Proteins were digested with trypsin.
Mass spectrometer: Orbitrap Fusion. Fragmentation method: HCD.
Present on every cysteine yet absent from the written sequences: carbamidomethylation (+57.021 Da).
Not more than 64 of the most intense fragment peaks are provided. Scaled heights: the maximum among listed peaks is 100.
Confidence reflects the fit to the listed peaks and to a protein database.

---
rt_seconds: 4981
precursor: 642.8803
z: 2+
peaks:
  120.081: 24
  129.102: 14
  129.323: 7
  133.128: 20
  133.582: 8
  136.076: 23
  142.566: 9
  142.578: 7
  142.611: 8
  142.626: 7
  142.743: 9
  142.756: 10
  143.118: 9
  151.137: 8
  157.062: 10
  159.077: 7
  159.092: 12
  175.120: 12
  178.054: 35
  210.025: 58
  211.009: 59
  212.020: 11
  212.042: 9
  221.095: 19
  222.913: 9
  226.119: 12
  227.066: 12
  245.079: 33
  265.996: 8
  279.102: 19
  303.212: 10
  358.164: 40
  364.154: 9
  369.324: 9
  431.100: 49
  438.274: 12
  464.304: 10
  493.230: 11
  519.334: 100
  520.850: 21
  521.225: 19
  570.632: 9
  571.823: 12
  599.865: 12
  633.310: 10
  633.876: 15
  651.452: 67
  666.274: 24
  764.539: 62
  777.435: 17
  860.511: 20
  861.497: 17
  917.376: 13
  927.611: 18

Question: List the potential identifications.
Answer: EDLYLK[Label:2H(4)]PIQR[Label:13C(6)]
Est. probability: 0.99

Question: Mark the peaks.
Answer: 519.334 y4 | 651.452 y5 | 764.539 y6 | 358.164 b3 | 245.079 b2 | 136.076 Imm-Y | 520.850 y8++ | 521.225 b4 | 927.611 y7 | 633.876 p-H2O++ | 227.066 b2-H2O | 493.230 a4 | 464.304 y7++

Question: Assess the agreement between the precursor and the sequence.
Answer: The computed m/z is 642.8814; the error is therefore -1.7 ppm.

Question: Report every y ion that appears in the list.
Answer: y4, y5, y6, y7 and y8.